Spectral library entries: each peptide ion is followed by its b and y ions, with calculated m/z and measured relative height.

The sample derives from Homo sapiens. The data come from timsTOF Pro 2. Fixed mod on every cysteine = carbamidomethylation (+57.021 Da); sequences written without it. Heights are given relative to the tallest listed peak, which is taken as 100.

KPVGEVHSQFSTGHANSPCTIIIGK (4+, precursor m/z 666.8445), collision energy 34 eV
317.218   43.3 = y(3)
374.211   40.6 = b(7)^2
417.727   46.7 = b(8)^2
430.302   35.5 = y(4)
451.262   100.0 = y(8)^2
511.287   55.6 = b(5)
543.386   46.7 = y(5)
598.807   59.4 = b(11)^2
610.356   74.5 = b(6)
644.434   67.2 = y(6)
649.330   48.3 = b(12)^2
655.848   75.0 = y(12)^2
677.841   71.1 = b(13)^2
734.882   71.7 = y(14)^2
746.371   41.1 = b(14)^2
747.415   35.5 = b(7)
778.398   63.3 = y(15)^2
804.465   32.2 = y(7)
834.447   40.0 = b(8)
838.911   45.0 = b(16)^2
851.933   63.3 = y(16)^2
882.427   52.2 = b(17)^2
901.518   38.9 = y(8)
930.953   5.0 = b(18)^2
959.478   67.8 = y(18)^2
962.505   29.4 = b(9)
988.550   28.9 = y(9)
1010.968   56.1 = b(19)^2
1028.007   31.1 = y(19)^2
1077.542   44.4 = y(20)^2
1102.593   57.8 = y(10)
1118.034   5.0 = b(21)^2
1170.574   61.1 = y(22)^2
1173.630   47.2 = y(11)
1297.654   28.9 = b(12)

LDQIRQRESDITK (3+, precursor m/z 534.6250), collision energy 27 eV
248.160   32.1 = y(2)
361.245   62.6 = y(3)
424.727   21.9 = y(7)^2
621.315   100.0 = b(10)^2
677.857   39.6 = b(11)^2
728.381   45.3 = b(12)^2
744.892   6.8 = y(12)^2

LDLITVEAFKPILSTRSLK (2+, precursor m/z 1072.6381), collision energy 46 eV
655.403   85.0 = b(6)
784.445   100.0 = b(7)
855.482   69.9 = b(8)
1014.631   78.5 = y(9)
1142.726   91.4 = y(10)
1289.794   44.1 = y(11)
1360.831   57.0 = y(12)
1489.874   44.1 = y(13)

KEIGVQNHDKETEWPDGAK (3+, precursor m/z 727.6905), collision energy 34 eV
258.145   14.1 = b(2)
428.250   26.8 = b(4)
575.304   24.0 = b(10)^2
580.783   42.3 = y(10)^2
638.296   24.6 = y(11)^2
690.349   5.2 = b(12)^2
769.420   19.8 = b(7)
877.411   100.0 = y(15)^2
903.421   23.0 = y(8)
906.479   14.0 = b(8)
962.463   5.8 = y(17)^2
1017.979   17.6 = b(18)^2
1021.506   18.1 = b(9)
1026.985   10.5 = y(18)^2
1160.558   16.6 = y(10)
1275.585   18.1 = y(11)
1278.644   8.8 = b(11)

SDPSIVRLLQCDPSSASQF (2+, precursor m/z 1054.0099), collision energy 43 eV
294.145   63.4 = y(2)
381.177   61.6 = y(3)
452.214   31.1 = y(4)
500.235   62.8 = b(5)
539.246   28.1 = y(5)
599.304   54.2 = b(6)
723.331   57.3 = y(7)
755.405   40.2 = b(7)
868.489   52.4 = b(8)
981.573   57.3 = b(9)
998.388   57.3 = y(9)
1109.631   48.8 = b(10)
1126.447   100.0 = y(10)
1269.662   37.8 = b(11)
1384.689   59.1 = b(12)
1508.716   43.9 = y(13)

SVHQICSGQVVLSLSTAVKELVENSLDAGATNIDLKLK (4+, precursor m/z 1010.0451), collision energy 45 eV
388.292   61.3 = y(3)
452.225   54.6 = b(4)
499.230   66.9 = b(9)^2
548.764   42.3 = b(10)^2
565.309   50.3 = b(5)
598.298   100.0 = b(11)^2
654.840   35.6 = b(12)^2
725.340   54.0 = b(6)
729.487   51.5 = y(6)
786.933   23.3 = y(15)^2
798.414   54.0 = b(15)^2
843.530   38.6 = y(7)
851.455   90.8 = y(16)^2
884.457   52.8 = b(17)^2
944.578   50.3 = y(8)
957.531   54.0 = y(18)^2
997.452   43.6 = b(9)
1015.615   63.8 = y(9)
1022.052   51.5 = y(19)^2
1086.099   44.8 = y(20)^2
1096.520   32.5 = b(10)
1119.102   68.7 = b(21)^2
1135.634   92.6 = y(21)^2
1143.673   41.1 = y(11)
1168.636   77.9 = b(22)^2
1195.589   6.8 = b(11)
1221.676   49.7 = y(23)^2
1258.700   43.6 = y(12)
1265.192   50.9 = y(24)^2
1321.734   37.4 = y(25)^2
1371.784   17.2 = y(13)
1390.237   59.5 = b(26)^2
1447.750   50.9 = b(27)^2
1471.326   18.4 = y(28)^2
1511.779   55.8 = b(29)^2

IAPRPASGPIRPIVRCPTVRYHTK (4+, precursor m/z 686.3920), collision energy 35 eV
438.282   67.1 = b(4)
548.283   46.0 = y(4)
581.295   51.3 = y(9)^2
704.384   43.4 = y(5)
713.438   67.1 = b(14)^2
750.426   46.7 = b(8)
791.489   86.9 = b(15)^2
813.948   100.0 = y(13)^2
871.504   90.1 = b(16)^2
1001.553   25.7 = y(8)
1161.583   25.0 = y(9)

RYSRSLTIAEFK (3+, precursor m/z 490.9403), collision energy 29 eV
294.181   41.3 = y(2)
320.172   12.8 = b(2)
325.672   17.8 = b(5)^2
407.204   10.7 = b(3)
423.224   13.9 = y(3)
432.738   19.4 = b(7)^2
489.280   41.9 = b(8)^2
494.261   24.0 = y(4)
524.799   57.1 = b(9)^2
563.305   1.5 = b(4)
576.325   40.1 = y(10)^2
589.320   100.0 = b(10)^2
607.345   12.4 = y(5)
650.337   13.5 = b(5)
657.856   15.3 = y(11)^2
662.854   27.5 = b(11)^2
708.393   11.7 = y(6)
763.421   6.8 = b(6)
821.477   12.6 = y(7)
908.509   14.6 = y(8)
977.553   15.7 = b(8)
1048.590   13.7 = b(9)
1177.632   5.1 = b(10)

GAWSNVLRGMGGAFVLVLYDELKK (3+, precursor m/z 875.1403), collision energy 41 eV
275.208   100.0 = y(2)
315.145   47.3 = b(3)
388.292   50.2 = y(3)
454.758   54.6 = y(7)^2
471.251   72.2 = b(9)^2
504.292   76.6 = y(8)^2
517.334   55.6 = y(4)
560.834   65.9 = y(9)^2
565.282   35.6 = b(11)^2
593.793   40.5 = b(12)^2
610.368   64.4 = y(10)^2
615.289   60.5 = b(6)
629.311   32.2 = b(13)^2
632.361   48.3 = y(5)
683.903   50.2 = y(11)^2
702.846   85.8 = b(14)^2
728.373   50.7 = b(7)
747.932   41.5 = y(13)^2
752.380   56.6 = b(15)^2
795.425   50.2 = y(6)
808.922   95.6 = b(16)^2
858.456   41.0 = b(17)^2
870.474   31.2 = y(16)^2
884.474   39.0 = b(8)
908.509   58.1 = y(7)
914.998   78.0 = b(18)^2
941.495   33.7 = b(9)
996.530   46.8 = b(19)^2
1005.066   39.5 = y(18)^2
1007.577   80.5 = y(8)
1054.600   39.0 = y(19)^2
1072.536   23.9 = b(10)
1111.622   57.1 = y(20)^2
1120.661   69.8 = y(9)
1129.557   39.0 = b(11)
1155.138   52.2 = y(21)^2
1175.107   23.9 = b(22)^2
1186.579   45.4 = b(12)
1219.730   14.6 = y(10)
1257.616   25.4 = b(13)
1366.798   13.2 = y(11)
1404.684   25.4 = b(14)
1503.753   17.1 = b(15)

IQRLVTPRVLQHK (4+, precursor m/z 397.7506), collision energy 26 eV
284.172   38.3 = y(2)
356.229   44.9 = b(6)^2
398.251   99.7 = b(3)
412.230   20.4 = y(3)
439.272   58.7 = y(7)^2
482.806   38.0 = b(8)^2
489.796   58.7 = y(8)^2
511.335   37.2 = b(4)
525.314   17.6 = y(4)
532.340   100.0 = b(9)^2
539.330   34.2 = y(9)^2
588.882   48.8 = b(10)^2
595.872   22.3 = y(10)^2
610.404   24.0 = b(5)
624.383   21.8 = y(5)
652.912   56.7 = b(11)^2
673.923   59.5 = y(11)^2
711.451   20.7 = b(6)
780.484   33.1 = y(6)
808.504   16.8 = b(7)
877.537   24.0 = y(7)
964.605   16.5 = b(8)
978.584   23.7 = y(8)
1063.673   18.5 = b(9)
1077.653   19.3 = y(9)
1190.737   17.6 = y(10)

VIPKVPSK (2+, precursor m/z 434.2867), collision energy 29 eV
234.145   46.9 = y(2)
331.198   68.2 = y(3)
430.266   64.7 = y(4)
438.307   35.6 = b(4)
537.376   24.3 = b(5)
558.361   37.0 = y(5)
655.414   100.0 = y(6)
768.498   28.8 = y(7)

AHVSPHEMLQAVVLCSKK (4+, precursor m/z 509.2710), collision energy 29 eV
308.172   32.0 = b(3)
315.161   57.1 = b(6)^2
362.240   27.4 = y(3)
379.683   89.7 = b(7)^2
445.203   9.6 = b(8)^2
492.257   31.0 = b(5)
501.745   54.4 = b(9)^2
522.270   38.0 = y(4)
565.774   64.0 = b(10)^2
601.293   100.0 = b(11)^2
629.315   17.2 = b(6)
635.354   64.0 = y(5)
650.827   25.4 = b(12)^2
700.361   40.9 = b(13)^2
703.381   43.9 = y(12)^2
734.423   67.7 = y(6)
758.358   30.7 = b(7)
833.491   27.4 = y(7)
889.398   17.8 = b(8)
904.528   11.9 = y(8)
1002.483   36.6 = b(9)
1032.587   13.5 = y(9)
1145.671   22.8 = y(10)
1201.578   9.6 = b(11)